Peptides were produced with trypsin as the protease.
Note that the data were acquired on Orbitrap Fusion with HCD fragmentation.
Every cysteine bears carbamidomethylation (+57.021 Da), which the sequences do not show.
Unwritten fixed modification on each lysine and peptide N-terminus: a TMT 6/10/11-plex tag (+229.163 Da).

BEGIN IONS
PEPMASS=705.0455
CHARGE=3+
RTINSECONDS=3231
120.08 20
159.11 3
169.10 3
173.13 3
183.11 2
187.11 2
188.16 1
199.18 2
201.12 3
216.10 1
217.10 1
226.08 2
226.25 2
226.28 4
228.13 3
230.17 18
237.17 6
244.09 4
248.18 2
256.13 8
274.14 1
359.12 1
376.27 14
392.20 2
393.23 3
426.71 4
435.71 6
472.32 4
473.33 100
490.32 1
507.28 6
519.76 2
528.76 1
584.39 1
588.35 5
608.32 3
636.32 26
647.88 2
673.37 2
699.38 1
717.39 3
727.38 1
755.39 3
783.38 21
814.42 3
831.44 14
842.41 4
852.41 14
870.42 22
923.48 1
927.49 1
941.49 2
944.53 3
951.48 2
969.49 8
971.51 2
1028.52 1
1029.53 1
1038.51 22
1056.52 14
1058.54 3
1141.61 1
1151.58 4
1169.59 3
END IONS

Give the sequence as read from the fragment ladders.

The precursor is at m/z 705.0455, its charge is 3+, and its neutral mass is 2112.115 Da.

y series from the C-terminal end, starting value H2O + H+ (19.018):
y1 376.27: +357.25 = K(+229.16)
y2 473.33: +97.06 = P
y3 588.35: +115.02 = D
y4 717.39: +129.04 = E
y5 831.44: +114.05 = N
y6 944.53: +113.09 = L/I
From the last y ion to the intact peptide (MH+): 1168.59 = a gap that this step does not resolve

b ions in order from the N-terminus, measured from a proton (1.007):
b1 393.23: +392.22 = Y with the terminal +229.16
b2 507.28: +114.05 = N
b3 636.32: +129.04 = E
b4 783.38: +147.06 = F
b5 870.42: +87.04 = S
b6 969.49: +99.07 = V
b7 1056.52: +87.03 = S
b8 1169.59: +113.07 = L/I

The peptide matched here is YNEFSVSLLNEDPK; its mass is calculated as 2112.114 Da. Telling L from I takes more than these masses.

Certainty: 0.99
Peak annotations: 120.08 [imm(F)] | 159.11 [int(SV-CO)] | 169.10 [int(SV-H2O)] | 173.13 [int(SL-CO)] | 183.11 [int(SL-H2O)] | 187.11 [int(SV)] | 201.12 [int(SL)] | 216.10 [int(NE-CO)] | 226.08 [int(NE-H2O)] | 228.13 [int(LN)] | 230.17 [intact tag] | 237.17 [y2++] | 244.09 [int(NE)] | 256.13 [int(SVS-H2O)] | 274.14 [int(SVS)] | 359.12 [int(NED)] | 376.27 [y1] | 393.23 [b1] | 473.33 [y2] | 507.28 [b2] | 588.35 [y3] | 608.32 [a3] | 636.32 [b3] | 699.38 [y4-H2O] | 717.39 [y4] | 755.39 [a4] | 783.38 [b4] | 814.42 [y5-NH3] | 831.44 [y5] | 852.41 [b5-H2O] | 870.42 [b5] | 927.49 [y6-NH3] | 941.49 [a6] | 944.53 [y6] | 951.48 [b6-H2O] | 969.49 [b6] | 1028.52 [a7] | 1029.53 [a7 iso1] | 1038.51 [b7-H2O] | 1056.52 [b7] | 1141.61 [a8] | 1151.58 [b8-H2O] | 1169.59 [b8]